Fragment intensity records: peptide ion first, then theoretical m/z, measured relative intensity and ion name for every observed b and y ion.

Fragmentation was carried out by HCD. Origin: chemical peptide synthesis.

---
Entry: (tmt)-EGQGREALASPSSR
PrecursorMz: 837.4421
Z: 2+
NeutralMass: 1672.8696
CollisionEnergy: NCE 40
MZ: [175.119, 262.151, 359.213, 416.234, 446.236, 479.251, 533.268, 535.793, 537.289, 544.293, 565.799, 571.312, 601.314, 604.305, 614.828, 658.339, 706.870, 717.389, 750.386, 757.415, 788.426, 886.458, 917.469, 957.495, 1070.579, 1141.616, 1228.648, 1315.671, 1499.765]
intensity: [1.00, 0.18, 0.48, 0.18, 0.46, 0.07, 0.23, 0.20, 0.06, 0.24, 0.08, 0.20, 0.15, 0.20, 0.21, 0.84, 0.09, 0.14, 0.13, 0.16, 0.38, 0.12, 0.32, 0.10, 0.15, 0.12, 0.13, 0.08, 0.34]
annotation: ["y1", "y2", "b1", "b2", "y4", "b7^2", "y5", "b8^2", "y10^2", "b3", "y11^2", "b9^2", "b4", "y6", "b10^2", "y13^2", "b12^2", "y7", "b13^2", "b5", "y8", "b6", "y9", "b7", "b8", "b9", "b10", "y13", "b13"]

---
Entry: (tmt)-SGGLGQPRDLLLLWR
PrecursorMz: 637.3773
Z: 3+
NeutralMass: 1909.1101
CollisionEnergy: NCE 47
MZ: [175.119, 317.202, 361.198, 374.224, 407.271, 431.245, 474.282, 544.329, 549.299, 587.366, 601.351, 605.841, 662.383, 700.450, 718.925, 729.409, 813.535, 928.561]
intensity: [1.00, 0.08, 0.12, 0.06, 0.06, 0.38, 0.21, 0.17, 0.21, 0.08, 0.15, 0.10, 0.10, 0.12, 0.04, 0.17, 0.10, 0.04]
annotation: ["y1", "b1", "y2", "b2", "y6^2", "b3", "y3", "b4", "b9^2", "y4", "b5", "b10^2", "b11^2", "y5", "b12^2", "b6", "y6", "y7"]

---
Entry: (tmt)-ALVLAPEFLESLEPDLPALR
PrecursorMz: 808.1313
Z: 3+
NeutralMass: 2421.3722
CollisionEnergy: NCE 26
MZ: [175.119, 391.232, 456.293, 513.360, 569.377, 626.444, 684.404, 697.481, 781.457, 863.457, 910.499, 923.576, 1023.583, 1070.645, 1110.615, 1183.729, 1239.658, 1312.771, 1352.742, 1399.803, 1641.930]
intensity: [0.03, 0.06, 0.14, 0.04, 0.16, 0.11, 0.02, 0.58, 1.00, 0.02, 0.39, 0.25, 0.12, 0.22, 0.15, 0.07, 0.09, 0.05, 0.02, 0.02, 0.02]
annotation: ["y1", "y7^2", "y4", "b3", "y5", "b4", "y6", "b5", "y7", "y15^2", "y8", "b7", "y9", "b8", "y10", "b9", "y11", "b10", "y12", "b11", "b13"]

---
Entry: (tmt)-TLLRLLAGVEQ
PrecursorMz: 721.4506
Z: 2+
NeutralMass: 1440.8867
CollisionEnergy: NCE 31
MZ: [147.076, 276.119, 331.218, 375.187, 413.789, 432.209, 444.302, 470.331, 503.246, 505.850, 534.361, 557.386, 583.895, 648.416, 885.515, 939.655, 1010.692, 1067.714, 1111.683, 1166.782, 1295.825]
intensity: [1.00, 0.49, 0.43, 0.05, 0.07, 0.12, 0.23, 0.17, 0.15, 0.16, 0.16, 0.16, 0.28, 0.43, 0.04, 0.07, 0.07, 0.07, 0.07, 0.07, 0.05]
annotation: ["y1", "y2", "b1", "y3", "b5^2", "y4", "b2", "b6^2", "y5", "b7^2", "b8^2", "b3", "b9^2", "b10^2", "y8", "b6", "b7", "b8", "y10", "b9", "b10"]

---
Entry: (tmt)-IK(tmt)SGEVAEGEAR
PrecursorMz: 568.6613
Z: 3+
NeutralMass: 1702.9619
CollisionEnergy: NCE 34
MZ: [175.119, 246.156, 343.254, 350.760, 394.276, 422.786, 432.220, 487.308, 536.842, 561.263, 572.361, 632.300, 636.882, 665.393, 681.365, 729.914, 731.368, 765.432, 860.411, 917.432, 1004.464]
intensity: [0.26, 1.00, 0.07, 0.08, 0.06, 0.05, 0.18, 0.35, 0.25, 0.04, 0.28, 0.08, 0.33, 0.23, 0.12, 0.70, 0.06, 0.12, 0.01, 0.02, 0.02]
annotation: ["y1", "y2", "b1", "b2^2", "b3^2", "b4^2", "y4", "b5^2", "b6^2", "y5", "b7^2", "y6", "b8^2", "b9^2", "y11^2", "b10^2", "y7", "b11^2", "y8", "y9", "y10"]

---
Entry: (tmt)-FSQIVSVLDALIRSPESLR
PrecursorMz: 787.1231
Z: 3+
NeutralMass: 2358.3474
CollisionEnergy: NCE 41
MZ: [175.119, 288.203, 375.235, 377.239, 422.735, 464.271, 479.277, 504.278, 535.819, 571.338, 592.329, 601.330, 628.852, 688.362, 705.413, 734.928, 778.444, 804.482, 827.978, 844.464, 884.520, 891.514, 948.549, 957.548, 990.582, 992.065, 993.067, 1036.583, 1070.632, 1093.125, 1141.669, 1218.693, 1256.696, 1289.730, 1369.780, 1654.949]
intensity: [0.69, 0.07, 0.27, 0.25, 0.03, 0.25, 0.04, 0.03, 0.03, 0.73, 1.00, 0.23, 0.03, 0.36, 0.69, 0.02, 0.05, 0.34, 0.05, 0.01, 0.05, 0.31, 0.03, 0.02, 0.08, 0.05, 0.03, 0.02, 0.02, 0.03, 0.07, 0.10, 0.02, 0.04, 0.02, 0.01]
annotation: ["y1", "y2", "y3", "b1", "y7^2", "b2", "y8^2", "y4", "y9^2", "y10^2", "b3", "y5", "y11^2", "y6", "b4", "y13^2", "y14^2", "b5", "y15^2", "y7", "y16^2", "b6", "y17^2", "y8", "b7", "y18^2", "b16^2", "b17^2", "y9", "b18^2", "y10", "b9", "y11", "b10", "y12", "y15"]

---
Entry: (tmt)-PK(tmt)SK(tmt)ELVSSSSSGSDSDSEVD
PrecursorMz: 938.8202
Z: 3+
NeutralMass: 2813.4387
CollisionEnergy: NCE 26
MZ: [134.045, 233.113, 629.410, 685.952, 735.487, 779.003, 822.519, 866.035, 909.551, 953.067, 981.577, 1025.093, 1082.607, 1126.123, 1183.636, 1227.152, 1291.674]
intensity: [0.05, 0.55, 0.10, 0.15, 0.40, 0.15, 0.15, 0.10, 0.20, 0.30, 0.15, 0.20, 0.40, 0.15, 0.35, 0.20, 1.00]
annotation: ["y1", "y2", "b5^2", "b6^2", "b7^2", "b8^2", "b9^2", "b10^2", "b11^2", "b12^2", "b13^2", "b14^2", "b15^2", "b16^2", "b17^2", "b18^2", "b19^2"]

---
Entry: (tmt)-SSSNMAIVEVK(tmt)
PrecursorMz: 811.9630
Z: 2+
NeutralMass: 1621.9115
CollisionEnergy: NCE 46
MZ: [317.202, 376.276, 404.234, 475.344, 491.266, 604.387, 605.309, 703.455, 736.350, 807.387, 816.539, 887.576, 920.471, 1019.539, 1148.582]
intensity: [0.29, 0.39, 0.22, 0.23, 0.26, 0.12, 1.00, 0.10, 0.75, 0.79, 0.04, 0.02, 0.23, 0.06, 0.03]
annotation: ["b1", "y1", "b2", "y2", "b3", "y3", "b4", "y4", "b5", "b6", "y5", "y6", "b7", "b8", "b9"]

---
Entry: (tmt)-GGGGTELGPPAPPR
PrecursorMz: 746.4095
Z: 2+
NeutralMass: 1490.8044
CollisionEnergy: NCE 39
MZ: [175.119, 272.172, 287.192, 344.213, 369.224, 401.235, 440.262, 458.256, 517.785, 537.314, 559.304, 634.367, 688.346, 691.389, 801.430, 804.473, 858.452, 933.515, 955.505, 1034.563, 1052.557, 1091.584, 1123.594, 1148.606, 1205.627]
intensity: [0.47, 0.15, 0.29, 0.17, 0.90, 0.19, 0.07, 0.12, 0.02, 0.10, 0.24, 0.34, 1.00, 0.29, 0.42, 0.47, 0.97, 0.07, 0.10, 0.03, 0.03, 0.05, 0.22, 0.05, 0.10]
annotation: ["y1", "y2", "b1", "b2", "y3", "b3", "y4", "b4", "y10^2", "y5", "b5", "y6", "b6", "y7", "b7", "y8", "b8", "y9", "b9", "y10", "b10", "y11", "b11", "y12", "y13"]

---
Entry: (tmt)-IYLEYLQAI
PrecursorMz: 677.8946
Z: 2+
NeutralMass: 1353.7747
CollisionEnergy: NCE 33
MZ: [132.102, 203.139, 331.198, 343.254, 506.318, 619.402, 748.444, 911.508, 1024.592, 1152.650]
intensity: [0.11, 0.14, 0.03, 0.04, 0.07, 0.10, 0.78, 1.00, 0.34, 0.09]
annotation: ["y1", "y2", "y3", "b1", "b2", "b3", "b4", "b5", "b6", "b7"]

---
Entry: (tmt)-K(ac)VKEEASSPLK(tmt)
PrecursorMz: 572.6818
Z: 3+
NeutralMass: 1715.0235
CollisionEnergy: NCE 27
MZ: [293.710, 314.223, 337.226, 376.276, 378.744, 443.266, 478.784, 489.360, 522.300, 565.816, 586.413, 627.439, 673.445, 760.477, 831.514, 956.561, 1043.593, 1130.625]
intensity: [0.47, 0.06, 0.08, 0.33, 0.08, 0.22, 0.23, 0.10, 0.11, 0.22, 1.00, 0.05, 0.21, 0.26, 0.13, 0.06, 0.03, 0.11]
annotation: ["y3^2", "b3^2", "y4^2", "y1", "b4^2", "b5^2", "b6^2", "y2", "b7^2", "b8^2", "y3", "b3", "y4", "y5", "y6", "b6", "b7", "b8"]

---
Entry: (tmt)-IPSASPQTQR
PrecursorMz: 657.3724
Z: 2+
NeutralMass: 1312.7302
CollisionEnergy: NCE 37
MZ: [175.119, 303.178, 343.254, 404.225, 486.249, 527.339, 598.376, 629.337, 685.408, 716.369, 787.406, 874.438, 910.520, 971.490, 1011.567]
intensity: [0.12, 0.02, 0.57, 0.02, 0.02, 0.02, 0.04, 0.07, 0.12, 0.03, 0.03, 0.05, 0.03, 1.00, 0.01]
annotation: ["y1", "y2", "b1", "y3", "y9^2", "b3", "b4", "y5", "b5", "y6", "y7", "y8", "b7", "y9", "b8"]